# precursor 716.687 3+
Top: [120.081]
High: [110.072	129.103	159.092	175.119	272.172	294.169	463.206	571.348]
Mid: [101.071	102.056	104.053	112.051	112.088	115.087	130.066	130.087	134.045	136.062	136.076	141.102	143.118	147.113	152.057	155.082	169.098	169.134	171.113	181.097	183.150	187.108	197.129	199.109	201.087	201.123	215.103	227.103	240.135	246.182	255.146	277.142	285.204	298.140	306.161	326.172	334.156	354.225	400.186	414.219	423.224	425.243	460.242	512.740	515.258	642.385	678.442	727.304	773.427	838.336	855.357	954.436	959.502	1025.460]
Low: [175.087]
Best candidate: HRPS[+79.9663]LQGSVFWMAPEVVK
Match probability: 70%
Runners-up: HRPSLQGS[+79.9663]VFWMAPEVVK (25%)
From protein: MAPKK kinase (nrc-1, Q7RVY6); Protein's organism: Neurospora crassa; Measured neutral mass: 2147.039 Da
Peak labels for the leading candidate: 120.081 [F immonium]; 129.103 [y1-18]; 110.072 [H immonium]; 159.092 [W immonium]; 571.348 [y5]; 463.206 [b8-18^2+]; 294.169 [b2]; 326.172 [int(PEV)]; 147.113 [y1]; 227.103 [int(PE)]; 187.108 [b3-18^2+]; 773.427 [y7]; 642.385 [y6]; 112.088 [R-17 immonium]; 130.087 [y1-17]; 101.071 [Q immonium]; 102.056 [E immonium]; 169.098 [int(AP)]; 959.502 [y8]; 199.109 [int(PE-28)]; 1025.460 [b9-17]; 141.102 [int(AP-28)]; 298.140 [int(APE)]; 334.156 [int(FW)]; 277.142 [b2-17]; 104.053 [M immonium]; 306.161 [int(FW-28)]; 423.224 [b8-98^2+]; 400.186 [b6^2+]; 512.740 [b9-18^2+]; 246.182 [y2]; 425.243 [int(PEVV)]; 460.242 [b4-98]

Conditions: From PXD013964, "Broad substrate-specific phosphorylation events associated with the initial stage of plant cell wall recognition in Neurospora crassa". Organism of origin: Neurospora crassa. Conditions of this sample: strain: FGSC 2489; genotype: wild type; medium: Vogel's salts, pre-grown on 2% sucrose; treatment: D-galacturonic acid + L-rhamnose; dose: 1 mM each; time: 2 minute; extract: IMAC phosphopeptide enrichment. Digestion enzyme: trypsin. Instrument | Q Exactive.